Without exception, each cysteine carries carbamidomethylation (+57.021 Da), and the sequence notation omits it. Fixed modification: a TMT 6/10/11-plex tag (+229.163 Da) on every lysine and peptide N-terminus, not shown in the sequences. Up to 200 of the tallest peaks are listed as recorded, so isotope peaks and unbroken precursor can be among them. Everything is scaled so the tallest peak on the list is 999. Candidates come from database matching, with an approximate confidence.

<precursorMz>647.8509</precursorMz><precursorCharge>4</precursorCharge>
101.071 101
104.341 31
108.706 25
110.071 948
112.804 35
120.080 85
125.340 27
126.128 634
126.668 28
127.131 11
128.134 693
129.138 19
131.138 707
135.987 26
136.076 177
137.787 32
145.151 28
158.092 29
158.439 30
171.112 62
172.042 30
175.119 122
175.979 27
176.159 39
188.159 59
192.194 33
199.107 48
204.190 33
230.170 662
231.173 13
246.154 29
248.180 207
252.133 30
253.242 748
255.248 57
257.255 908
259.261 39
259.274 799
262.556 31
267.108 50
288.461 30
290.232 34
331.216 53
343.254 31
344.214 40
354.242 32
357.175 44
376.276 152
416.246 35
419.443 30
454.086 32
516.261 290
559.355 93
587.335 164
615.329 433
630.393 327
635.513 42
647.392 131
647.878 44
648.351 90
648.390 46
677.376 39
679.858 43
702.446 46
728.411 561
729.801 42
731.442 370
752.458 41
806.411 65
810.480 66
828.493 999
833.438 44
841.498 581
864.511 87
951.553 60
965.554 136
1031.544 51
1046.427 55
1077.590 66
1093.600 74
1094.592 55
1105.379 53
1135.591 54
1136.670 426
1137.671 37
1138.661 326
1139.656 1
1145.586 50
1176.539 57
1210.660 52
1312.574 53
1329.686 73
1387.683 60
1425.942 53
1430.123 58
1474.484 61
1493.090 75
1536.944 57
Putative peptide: DGNVLLHEM[Oxidation]QIQHPTASLIAR [99%]
Mods: oxidation on M9
Molecular formula: C109[13C]4H187N32[15N]O34S
Error: +0.1 ppm
Explained intensity: 56%
Bonds covered: 12 of 20
Protein: T-complex protein 1 subunit zeta (MGAL_10B007667, A0A8B6F9J1)
Protein's organism: Mytilus galloprovincialis
Precursor neutral mass: 2587.374 Da
Residues the ladder does not order: D1-N3, H7-I11, S17-I19
Interpreted peaks: 101.07 imm Q | 110.07 imm H | 126.13 tag reporter | 127.13 tag reporter | 128.13 tag reporter | 129.14 tag reporter | 131.14 tag reporter | 158.09 y1-NH3 | 171.11 int(PT-CO) | 175.12 y1 | 199.11 int(PT) | 230.17 cleaved tag | 231.17 cleaved tag 13C | 246.15 y2 | 267.11 int(HE) | 357.18 int(PTAS) | 516.26 b3 | 559.36 y5 | 587.34 a4 | 615.33 b4 | 630.39 y6 | 728.41 b5 | 731.44 y7 | 810.48 y8-H2O | 828.49 y8 | 841.50 b6 | 965.55 y9 | 1093.60 y10

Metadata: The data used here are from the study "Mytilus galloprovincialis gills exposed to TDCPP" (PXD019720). Source species: Mytilus galloprovincialis. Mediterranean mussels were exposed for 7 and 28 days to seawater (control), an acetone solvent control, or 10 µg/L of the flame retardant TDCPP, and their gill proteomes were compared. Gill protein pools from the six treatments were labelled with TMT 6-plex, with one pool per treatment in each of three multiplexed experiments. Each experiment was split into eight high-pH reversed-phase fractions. Experimental condition: run type: fraction series; material: gills; mixed conditions: control, solvent control (acetone) and TDCPP 10 µg/L at 7 and 28 days; extract: high pH reversed-phase peptide fraction; fraction: fraction 7. The digest was prepared with trypsin. The mass spectrometer used for acquisition was LTQ Orbitrap Elite.